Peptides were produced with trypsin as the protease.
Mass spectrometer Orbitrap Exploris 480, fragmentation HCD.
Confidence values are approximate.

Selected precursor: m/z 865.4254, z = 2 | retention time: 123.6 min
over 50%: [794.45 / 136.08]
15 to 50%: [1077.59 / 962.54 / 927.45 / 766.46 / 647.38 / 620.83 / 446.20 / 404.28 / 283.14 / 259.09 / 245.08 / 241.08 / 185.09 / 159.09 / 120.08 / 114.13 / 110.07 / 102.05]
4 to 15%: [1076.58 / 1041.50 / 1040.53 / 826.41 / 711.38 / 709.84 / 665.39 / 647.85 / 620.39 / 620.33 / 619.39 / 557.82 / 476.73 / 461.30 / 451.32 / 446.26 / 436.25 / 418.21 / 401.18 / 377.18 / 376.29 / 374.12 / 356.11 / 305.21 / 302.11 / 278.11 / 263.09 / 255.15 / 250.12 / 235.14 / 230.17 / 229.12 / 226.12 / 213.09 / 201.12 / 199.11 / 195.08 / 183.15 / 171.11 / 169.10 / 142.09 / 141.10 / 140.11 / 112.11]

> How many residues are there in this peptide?
It has 12 residues.

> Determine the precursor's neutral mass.
1728.836 Da; that is (m/z − 1.00728) times 2.

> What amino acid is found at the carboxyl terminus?
It is aspartate (D).

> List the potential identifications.
[+304.2071]-VGWFPANYVEED (99%)

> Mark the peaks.
794.45: b4
136.08: imm(Y)
647.38: b3
283.14: internal-PAN
120.08: imm(F)
404.28: b1
245.08: y2-H2O
159.09: imm(W)
766.46: a4
962.54: b6
446.20: internal-PANY
241.08: internal-EE-H2O
102.05: imm(E)
259.09: internal-EE
305.21: tag ion
461.30: b2
169.10: internal-PA
374.12: y3-H2O
201.12: internal-VE-CO
1076.58: b7
619.39: a3
229.12: internal-VE
376.29: a1
250.12: internal-NY-CO
377.18: internal-NYV
278.11: internal-NY
141.10: internal-PA-CO
263.09: y2

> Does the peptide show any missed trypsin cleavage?
No, none.

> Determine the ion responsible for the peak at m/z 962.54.
Peak at m/z 962.54, assigned b6: the first 6 residues (VGWFPA), charge 1+.

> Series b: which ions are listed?
b1, b2, b3, b4, b6 and b7.